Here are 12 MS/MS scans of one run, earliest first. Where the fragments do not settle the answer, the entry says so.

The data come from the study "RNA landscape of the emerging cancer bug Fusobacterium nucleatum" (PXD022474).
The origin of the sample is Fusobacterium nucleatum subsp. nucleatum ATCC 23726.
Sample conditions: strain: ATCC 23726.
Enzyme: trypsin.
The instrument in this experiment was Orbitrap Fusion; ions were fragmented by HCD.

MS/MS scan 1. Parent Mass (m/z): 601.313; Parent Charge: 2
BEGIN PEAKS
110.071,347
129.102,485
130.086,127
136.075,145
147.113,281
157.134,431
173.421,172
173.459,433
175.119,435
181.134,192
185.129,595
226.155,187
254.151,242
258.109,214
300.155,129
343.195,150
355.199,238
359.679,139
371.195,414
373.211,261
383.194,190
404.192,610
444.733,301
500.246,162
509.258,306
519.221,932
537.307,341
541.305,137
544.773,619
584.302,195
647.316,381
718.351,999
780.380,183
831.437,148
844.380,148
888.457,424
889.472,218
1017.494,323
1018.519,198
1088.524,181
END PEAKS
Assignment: IAEGIAKN(deam)NDR
Confidence: very strong
Identified fragments:
BEGIN PEAKS
110.071,347 n/a
129.102,485 n/a
130.086,127 n/a
136.075,145 n/a
147.113,281 n/a
157.134,431 a2
173.421,172 n/a
173.459,433 n/a
175.119,435 y1
181.134,192 n/a
185.129,595 b2
226.155,187 n/a
254.151,242 n/a
258.109,214 internal AEG
300.155,129 internal EGI
343.195,150 n/a
355.199,238 n/a
359.679,139 y6²⁺
371.195,414 b4
373.211,261 n/a
383.194,190 n/a
404.192,610 y3
444.733,301 y8²⁺
500.246,162 y9-H2O²⁺
509.258,306 y9²⁺
519.221,932 y4
537.307,341 b6-H2O
541.305,137 n/a
544.773,619 y10²⁺
584.302,195 n/a
647.316,381 y5
718.351,999 y6
780.380,183 n/a
831.437,148 y7
844.380,148 n/a
888.457,424 y8
889.472,218 n/a
1017.494,323 y9
1018.519,198 n/a
1088.524,181 y10
END PEAKS

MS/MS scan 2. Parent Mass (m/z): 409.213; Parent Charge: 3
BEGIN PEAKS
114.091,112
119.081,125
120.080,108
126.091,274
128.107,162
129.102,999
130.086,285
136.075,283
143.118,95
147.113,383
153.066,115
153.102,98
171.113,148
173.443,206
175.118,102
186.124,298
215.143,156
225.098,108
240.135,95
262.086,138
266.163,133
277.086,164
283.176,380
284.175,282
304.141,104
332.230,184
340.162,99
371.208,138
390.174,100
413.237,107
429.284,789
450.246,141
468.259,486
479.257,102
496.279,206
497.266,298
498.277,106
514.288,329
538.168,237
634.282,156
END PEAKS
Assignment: (ac)-KLETPM(ox)PSHK
Confidence: strong
Identified fragments:
BEGIN PEAKS
114.091,112 n/a
119.081,125 n/a
120.080,108 n/a
126.091,274 n/a
128.107,162 n/a
129.102,999 y1-H2O
130.086,285 y1-NH3
136.075,283 n/a
143.118,95 a1
147.113,383 y1
153.066,115 n/a
153.102,98 n/a
171.113,148 b1
173.443,206 n/a
175.118,102 n/a
186.124,298 n/a
215.143,156 n/a
225.098,108 n/a
240.135,95 n/a
262.086,138 n/a
266.163,133 y2-H2O
277.086,164 n/a
283.176,380 n/a
284.175,282 y2
304.141,104 n/a
332.230,184 n/a
340.162,99 n/a
371.208,138 y3
390.174,100 n/a
413.237,107 b3
429.284,789 n/a
450.246,141 y4-H2O
468.259,486 y4
479.257,102 n/a
496.279,206 b4-H2O
497.266,298 b4-NH3
498.277,106 n/a
514.288,329 b4
538.168,237 n/a
634.282,156 n/a
END PEAKS

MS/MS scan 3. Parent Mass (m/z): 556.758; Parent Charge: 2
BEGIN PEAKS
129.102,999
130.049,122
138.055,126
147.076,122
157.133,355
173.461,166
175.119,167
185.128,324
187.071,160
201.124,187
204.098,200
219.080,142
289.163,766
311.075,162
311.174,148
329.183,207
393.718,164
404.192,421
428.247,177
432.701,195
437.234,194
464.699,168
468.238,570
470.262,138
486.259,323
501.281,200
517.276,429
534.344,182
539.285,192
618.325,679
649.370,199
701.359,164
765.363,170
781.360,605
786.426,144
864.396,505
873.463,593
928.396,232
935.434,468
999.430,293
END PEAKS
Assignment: IAM(ox)M(diox)TLDGGR
Confidence: strong
Identified fragments:
BEGIN PEAKS
129.102,999 n/a
130.049,122 n/a
138.055,126 n/a
147.076,122 n/a
157.133,355 a2
173.461,166 n/a
175.119,167 y1
185.128,324 b2
187.071,160 n/a
201.124,187 n/a
204.098,200 n/a
219.080,142 n/a
289.163,766 y3
311.075,162 n/a
311.174,148 n/a
329.183,207 n/a
393.718,164 n/a
404.192,421 y4
428.247,177 n/a
432.701,195 y8-CH4SO²⁺
437.234,194 n/a
464.699,168 y8²⁺
468.238,570 n/a
470.262,138 n/a
486.259,323 n/a
501.281,200 n/a
517.276,429 y5
534.344,182 n/a
539.285,192 n/a
618.325,679 y6
649.370,199 n/a
701.359,164 n/a
765.363,170 n/a
781.360,605 y7
786.426,144 n/a
864.396,505 y8-CH4SO
873.463,593 n/a
928.396,232 y8
935.434,468 y9-CH4SO
999.430,293 y9
END PEAKS

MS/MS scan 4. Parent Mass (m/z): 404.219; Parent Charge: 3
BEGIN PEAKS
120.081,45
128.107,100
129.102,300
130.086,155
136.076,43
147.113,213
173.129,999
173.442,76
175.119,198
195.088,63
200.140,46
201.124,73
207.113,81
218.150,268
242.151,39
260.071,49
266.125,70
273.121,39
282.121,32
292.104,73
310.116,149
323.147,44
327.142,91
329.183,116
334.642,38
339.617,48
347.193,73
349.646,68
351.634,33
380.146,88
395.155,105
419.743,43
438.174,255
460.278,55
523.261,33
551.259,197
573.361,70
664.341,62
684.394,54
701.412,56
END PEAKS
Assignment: SIN(deam)GHQLIEAK
Confidence: strong
Identified fragments:
BEGIN PEAKS
120.081,45 n/a
128.107,100 n/a
129.102,300 y1-H2O
130.086,155 y1-NH3
136.076,43 n/a
147.113,213 y1
173.129,999 a2
173.442,76 n/a
175.119,198 n/a
195.088,63 internal GH
200.140,46 y2-H2O
201.124,73 b2
207.113,81 n/a
218.150,268 y2
242.151,39 internal QL
260.071,49 n/a
266.125,70 internal HQ
273.121,39 n/a
282.121,32 n/a
292.104,73 n/a
310.116,149 internal N(deam)GH
323.147,44 internal GHQ
327.142,91 n/a
329.183,116 y3-H2O
334.642,38 n/a
339.617,48 n/a
347.193,73 y3
349.646,68 n/a
351.634,33 n/a
380.146,88 n/a
395.155,105 n/a
419.743,43 y7²⁺
438.174,255 internal N(deam)GHQ
460.278,55 y4
523.261,33 n/a
551.259,197 n/a
573.361,70 y5
664.341,62 n/a
684.394,54 y6-NH3
701.412,56 n/a
END PEAKS

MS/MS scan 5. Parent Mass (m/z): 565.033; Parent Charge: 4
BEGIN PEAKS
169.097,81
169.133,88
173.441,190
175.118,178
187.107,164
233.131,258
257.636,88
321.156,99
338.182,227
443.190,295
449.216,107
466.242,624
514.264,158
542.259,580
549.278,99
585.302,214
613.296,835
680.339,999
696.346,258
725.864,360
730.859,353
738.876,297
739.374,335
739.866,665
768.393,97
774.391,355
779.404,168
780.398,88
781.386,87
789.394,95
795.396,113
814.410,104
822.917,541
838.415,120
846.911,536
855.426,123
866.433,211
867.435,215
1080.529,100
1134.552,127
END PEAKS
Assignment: (ac)-DREVAPAWRPNGSVDVQYR
Confidence: moderate
Identified fragments:
BEGIN PEAKS
169.097,81 internal AP
169.133,88 n/a
173.441,190 n/a
175.118,178 y1
187.107,164 internal SV
233.131,258 n/a
257.636,88 n/a
321.156,99 y2-NH3
338.182,227 y2
443.190,295 b3
449.216,107 y3-NH3
466.242,624 y3
514.264,158 a4
542.259,580 b4
549.278,99 n/a
585.302,214 a5
613.296,835 b5
680.339,999 y5
696.346,258 b12²⁺
725.864,360 n/a
730.859,353 b13-H2O²⁺
738.876,297 y12²⁺
739.374,335 y12²⁺+i
739.866,665 b13²⁺
768.393,97 n/a
774.391,355 y13²⁺
779.404,168 y6
780.398,88 b14-H2O²⁺
781.386,87 b7
789.394,95 b14²⁺
795.396,113 n/a
814.410,104 y14-NH3²⁺
822.917,541 y14²⁺
838.415,120 n/a
846.911,536 b15²⁺
855.426,123 n/a
866.433,211 y7
867.435,215 y7+i
1080.529,100 n/a
1134.552,127 y10
END PEAKS

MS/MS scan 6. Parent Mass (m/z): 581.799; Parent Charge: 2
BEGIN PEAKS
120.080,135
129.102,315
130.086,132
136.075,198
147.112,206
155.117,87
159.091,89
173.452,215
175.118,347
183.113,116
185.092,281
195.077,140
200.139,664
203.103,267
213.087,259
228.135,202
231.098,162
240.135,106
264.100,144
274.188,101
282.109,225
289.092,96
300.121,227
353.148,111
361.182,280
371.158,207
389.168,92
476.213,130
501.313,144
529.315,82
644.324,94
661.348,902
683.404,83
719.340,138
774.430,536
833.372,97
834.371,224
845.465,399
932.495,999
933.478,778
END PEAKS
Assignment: (ac)-STSAIC(cam)QVVR
Confidence: strong
Identified fragments:
BEGIN PEAKS
120.080,135 n/a
129.102,315 n/a
130.086,132 n/a
136.075,198 n/a
147.112,206 n/a
155.117,87 n/a
159.091,89 n/a
173.452,215 n/a
175.118,347 y1
183.113,116 n/a
185.092,281 n/a
195.077,140 n/a
200.139,664 internal QV-CO
203.103,267 a2
213.087,259 b2-H2O
228.135,202 internal QV
231.098,162 b2
240.135,106 n/a
264.100,144 n/a
274.188,101 y2
282.109,225 n/a
289.092,96 n/a
300.121,227 b3-H2O
353.148,111 n/a
361.182,280 n/a
371.158,207 b4-H2O
389.168,92 b4
476.213,130 n/a
501.313,144 y4
529.315,82 n/a
644.324,94 y5-NH3
661.348,902 y5
683.404,83 n/a
719.340,138 n/a
774.430,536 y6
833.372,97 n/a
834.371,224 n/a
845.465,399 y7
932.495,999 y8
933.478,778 n/a
END PEAKS

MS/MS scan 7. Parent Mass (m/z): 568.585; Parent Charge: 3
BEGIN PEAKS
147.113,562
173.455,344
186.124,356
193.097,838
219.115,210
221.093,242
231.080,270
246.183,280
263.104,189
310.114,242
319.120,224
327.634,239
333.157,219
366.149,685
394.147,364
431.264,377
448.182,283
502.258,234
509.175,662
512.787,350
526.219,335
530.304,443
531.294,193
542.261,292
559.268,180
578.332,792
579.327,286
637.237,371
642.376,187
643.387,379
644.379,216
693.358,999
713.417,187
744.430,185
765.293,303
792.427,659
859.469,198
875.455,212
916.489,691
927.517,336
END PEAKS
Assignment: (ac)-MGYDQQM(ox)VDFGQVK
Confidence: strong
Identified fragments:
BEGIN PEAKS
147.113,562 y1
173.455,344 n/a
186.124,356 n/a
193.097,838 internal GY-CO
219.115,210 n/a
221.093,242 internal GY
231.080,270 b2
246.183,280 y2
263.104,189 internal DF
310.114,242 n/a
319.120,224 n/a
327.634,239 n/a
333.157,219 internal FGQ
366.149,685 a3
394.147,364 b3
431.264,377 y4
448.182,283 internal DFGQ
502.258,234 n/a
509.175,662 b4
512.787,350 n/a
526.219,335 n/a
530.304,443 n/a
531.294,193 n/a
542.261,292 n/a
559.268,180 n/a
578.332,792 y5
579.327,286 n/a
637.237,371 b5
642.376,187 n/a
643.387,379 n/a
644.379,216 n/a
693.358,999 y6
713.417,187 n/a
744.430,185 n/a
765.293,303 b6
792.427,659 y7
859.469,198 n/a
875.455,212 n/a
916.489,691 n/a
927.517,336 n/a
END PEAKS

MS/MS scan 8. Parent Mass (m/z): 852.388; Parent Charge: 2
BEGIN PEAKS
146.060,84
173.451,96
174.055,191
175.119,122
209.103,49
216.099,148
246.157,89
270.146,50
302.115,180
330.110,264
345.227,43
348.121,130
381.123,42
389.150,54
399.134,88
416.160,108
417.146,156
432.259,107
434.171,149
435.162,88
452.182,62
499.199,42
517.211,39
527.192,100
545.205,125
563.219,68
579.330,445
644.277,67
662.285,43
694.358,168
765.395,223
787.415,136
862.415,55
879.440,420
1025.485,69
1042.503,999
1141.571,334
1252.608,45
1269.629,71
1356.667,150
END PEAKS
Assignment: EW(diox)SQVYNADFSVAR
Confidence: strong
Identified fragments:
BEGIN PEAKS
146.060,84 n/a
173.451,96 n/a
174.055,191 n/a
175.119,122 y1
209.103,49 n/a
216.099,148 internal SQ
246.157,89 y2
270.146,50 n/a
302.115,180 n/a
330.110,264 b2-H2O
345.227,43 y3
348.121,130 b2
381.123,42 n/a
389.150,54 n/a
399.134,88 n/a
416.160,108 internal W(diox)SQ-H2O
417.146,156 b3-H2O
432.259,107 y4
434.171,149 internal W(diox)SQ
435.162,88 n/a
452.182,62 n/a
499.199,42 n/a
517.211,39 n/a
527.192,100 n/a
545.205,125 b4-H2O
563.219,68 b4
579.330,445 y5
644.277,67 b5-H2O
662.285,43 b5
694.358,168 y6
765.395,223 y7
787.415,136 n/a
862.415,55 y8-NH3
879.440,420 y8
1025.485,69 y9-NH3
1042.503,999 y9
1141.571,334 y10
1252.608,45 y11-NH3
1269.629,71 y11
1356.667,150 y12
END PEAKS

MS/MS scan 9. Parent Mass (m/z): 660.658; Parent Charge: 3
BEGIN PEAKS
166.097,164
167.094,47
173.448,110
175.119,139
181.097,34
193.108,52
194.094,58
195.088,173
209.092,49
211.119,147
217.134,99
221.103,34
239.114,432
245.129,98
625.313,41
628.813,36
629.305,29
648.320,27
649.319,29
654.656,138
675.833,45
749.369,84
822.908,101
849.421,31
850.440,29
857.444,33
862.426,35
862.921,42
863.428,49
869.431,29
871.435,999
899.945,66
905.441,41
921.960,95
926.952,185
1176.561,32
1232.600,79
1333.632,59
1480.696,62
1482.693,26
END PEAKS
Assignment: HTPFFTGYRP(ox)QFYFR
Confidence: very weak
Identified fragments:
BEGIN PEAKS
166.097,164 n/a
167.094,47 n/a
173.448,110 n/a
175.119,139 y1
181.097,34 n/a
193.108,52 n/a
194.094,58 n/a
195.088,173 n/a
209.092,49 n/a
211.119,147 a2
217.134,99 internal PF-CO
221.103,34 b2-H2O
239.114,432 b2
245.129,98 internal PF
625.313,41 y9²⁺
628.813,36 n/a
629.305,29 n/a
648.320,27 n/a
649.319,29 n/a
654.656,138 parent-H2O³⁺
675.833,45 y10²⁺
749.369,84 y11²⁺
822.908,101 y12²⁺
849.421,31 n/a
850.440,29 n/a
857.444,33 n/a
862.426,35 y13-H2O²⁺
862.921,42 y13-NH3²⁺
863.428,49 y13-NH3²⁺+i
869.431,29 n/a
871.435,999 y13²⁺
899.945,66 n/a
905.441,41 n/a
921.960,95 y14²⁺
926.952,185 n/a
1176.561,32 n/a
1232.600,79 y9-NH3
1333.632,59 y10-NH3
1480.696,62 y11-NH3
1482.693,26 n/a
END PEAKS

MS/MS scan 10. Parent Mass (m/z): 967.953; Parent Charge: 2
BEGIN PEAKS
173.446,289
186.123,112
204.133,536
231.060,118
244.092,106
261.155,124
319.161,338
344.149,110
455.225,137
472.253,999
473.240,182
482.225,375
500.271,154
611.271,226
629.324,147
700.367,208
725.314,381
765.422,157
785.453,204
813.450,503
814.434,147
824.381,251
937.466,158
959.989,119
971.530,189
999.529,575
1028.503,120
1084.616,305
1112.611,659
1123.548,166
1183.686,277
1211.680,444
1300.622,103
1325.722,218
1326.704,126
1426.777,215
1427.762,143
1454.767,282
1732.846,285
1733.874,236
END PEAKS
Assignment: N(deam)DIEFSTVDVDNIPNNK
Confidence: moderate
Identified fragments:
BEGIN PEAKS
173.446,289 n/a
186.123,112 n/a
204.133,536 n/a
231.060,118 b2
244.092,106 n/a
261.155,124 y2
319.161,338 n/a
344.149,110 b3
455.225,137 y4-NH3
472.253,999 y4
473.240,182 n/a
482.225,375 n/a
500.271,154 n/a
611.271,226 n/a
629.324,147 n/a
700.367,208 n/a
725.314,381 n/a
765.422,157 n/a
785.453,204 n/a
813.450,503 n/a
814.434,147 n/a
824.381,251 n/a
937.466,158 n/a
959.989,119 n/a
971.530,189 n/a
999.529,575 n/a
1028.503,120 y9
1084.616,305 n/a
1112.611,659 n/a
1123.548,166 n/a
1183.686,277 n/a
1211.680,444 n/a
1300.622,103 n/a
1325.722,218 n/a
1326.704,126 n/a
1426.777,215 n/a
1427.762,143 n/a
1454.767,282 n/a
1732.846,285 n/a
1733.874,236 n/a
END PEAKS

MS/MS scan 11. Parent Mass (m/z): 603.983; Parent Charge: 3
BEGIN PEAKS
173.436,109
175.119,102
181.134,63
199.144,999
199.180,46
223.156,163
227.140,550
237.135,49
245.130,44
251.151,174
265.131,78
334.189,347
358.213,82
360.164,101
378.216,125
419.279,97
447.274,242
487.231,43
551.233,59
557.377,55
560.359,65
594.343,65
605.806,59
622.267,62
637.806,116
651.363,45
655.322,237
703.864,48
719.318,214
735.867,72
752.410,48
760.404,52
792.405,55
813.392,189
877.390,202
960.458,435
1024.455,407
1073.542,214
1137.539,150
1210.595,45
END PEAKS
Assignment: (ac)-AIIPVHIFGTPANM(ox)DR
Confidence: strong
Identified fragments:
BEGIN PEAKS
173.436,109 n/a
175.119,102 y1
181.134,63 n/a
199.144,999 a2
199.180,46 n/a
223.156,163 internal HI-CO
227.140,550 b2
237.135,49 internal VH
245.130,44 n/a
251.151,174 internal HI
265.131,78 n/a
334.189,347 internal PVH
358.213,82 n/a
360.164,101 y6²⁺
378.216,125 n/a
419.279,97 n/a
447.274,242 internal IPVH
487.231,43 y4-CH4SO
551.233,59 y4
557.377,55 n/a
560.359,65 n/a
594.343,65 internal PVHIF
605.806,59 y11-CH4SO²⁺
622.267,62 y5
637.806,116 y11²⁺
651.363,45 internal PVHIFG
655.322,237 y6-CH4SO
703.864,48 y13-CH4SO²⁺
719.318,214 y6
735.867,72 y13²⁺
752.410,48 n/a
760.404,52 y14-CH4SO²⁺
792.405,55 y14²⁺
813.392,189 y8-CH4SO
877.390,202 y8
960.458,435 y9-CH4SO
1024.455,407 y9
1073.542,214 y10-CH4SO
1137.539,150 y10
1210.595,45 n/a
END PEAKS

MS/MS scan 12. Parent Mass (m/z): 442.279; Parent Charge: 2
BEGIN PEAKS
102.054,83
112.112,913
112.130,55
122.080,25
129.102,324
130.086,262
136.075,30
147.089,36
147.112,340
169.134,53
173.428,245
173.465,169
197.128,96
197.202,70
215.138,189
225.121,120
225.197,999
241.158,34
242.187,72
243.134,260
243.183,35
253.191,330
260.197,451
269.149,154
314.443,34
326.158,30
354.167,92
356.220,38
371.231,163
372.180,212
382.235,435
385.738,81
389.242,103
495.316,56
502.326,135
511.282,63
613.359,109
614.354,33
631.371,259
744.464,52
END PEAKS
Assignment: (+26)-LLELELK
Confidence: weak
Not ruled out: (+26)-LLELEIK (weak)
The sequence fits with Ile and with Leu.
Identified fragments (best match):
BEGIN PEAKS
102.054,83 imm. E
112.112,913 a1
112.130,55 n/a
122.080,25 n/a
129.102,324 y1-H2O
130.086,262 y1-NH3
136.075,30 n/a
147.089,36 n/a
147.112,340 y1
169.134,53 n/a
173.428,245 n/a
173.465,169 n/a
197.128,96 n/a
197.202,70 n/a
215.138,189 internal LE-CO
225.121,120 n/a
225.197,999 a2
241.158,34 n/a
242.187,72 y2-H2O
243.134,260 internal LE
243.183,35 n/a
253.191,330 b2
260.197,451 y2
269.149,154 n/a
314.443,34 n/a
326.158,30 n/a
354.167,92 internal ELE-H2O
356.220,38 internal LEL
371.231,163 y3-H2O
372.180,212 internal ELE
382.235,435 b3
385.738,81 n/a
389.242,103 y3
495.316,56 b4
502.326,135 y4
511.282,63 n/a
613.359,109 y5-H2O
614.354,33 n/a
631.371,259 y5
744.464,52 y6
END PEAKS